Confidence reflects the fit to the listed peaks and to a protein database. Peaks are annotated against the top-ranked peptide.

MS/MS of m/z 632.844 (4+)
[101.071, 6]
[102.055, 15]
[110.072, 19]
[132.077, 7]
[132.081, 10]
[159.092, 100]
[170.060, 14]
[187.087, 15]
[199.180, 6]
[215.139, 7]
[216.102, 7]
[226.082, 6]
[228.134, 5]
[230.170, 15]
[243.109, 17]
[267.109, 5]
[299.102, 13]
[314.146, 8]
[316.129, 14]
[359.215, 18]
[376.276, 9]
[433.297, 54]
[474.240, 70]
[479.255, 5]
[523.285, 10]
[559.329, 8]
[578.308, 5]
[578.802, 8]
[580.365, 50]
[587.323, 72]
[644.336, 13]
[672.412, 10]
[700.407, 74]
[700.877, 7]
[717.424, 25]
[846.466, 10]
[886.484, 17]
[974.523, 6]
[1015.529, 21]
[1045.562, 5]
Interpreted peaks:
y1 +K[TMT6plex]	376.276
y2 +G	433.297
y3 +F	580.365
y4 +H	717.424
y5 +E	846.466
y6 +Q	974.523
y7 +A	1045.562
y7 2+	523.285
y9 2+ +NQ	644.336
y10 2+ +L	700.877
b1 +[TMT6plex]-E	359.215
b2 +D	474.240
b3 +L	587.323
b4 +I	700.407
b5 +W	886.484
b6 +E	1015.529
y6-NH3 2+	479.255
y8-H2O 2+	578.308
y8-NH3 2+	578.802
a3	559.329
a4	672.412
int. LN	228.134
int. NQ	243.109
int. EH	267.109
int. NQA	314.146
int. WE	316.129
Imm-Q	101.071
Imm-E	102.055
Imm-H	110.072
Imm-W	159.092
intact tag	230.170
Ranking: {"[TMT6plex]-EDLIWELLNQAQEHFGK[TMT6plex]": 0.99}
Calculated monoisotopic mass: 2527.3477 Da
Bond coverage: 15 of 16
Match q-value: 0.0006
From protein: Serotransferrin (TF, P02787)
Taxon: Homo sapiens

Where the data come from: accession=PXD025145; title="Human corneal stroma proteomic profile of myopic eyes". Sample: Homo sapiens. Experimental condition: run type: fraction series; material: corneal stroma tissue (surgical lenticule); clinical group: myopia; tmt channels: low myopia (3 pools) and high myopia (3 pools); fraction: fraction 14. Digestion: trypsin. Fragmentation by HCD; spectra measured on Q Exactive.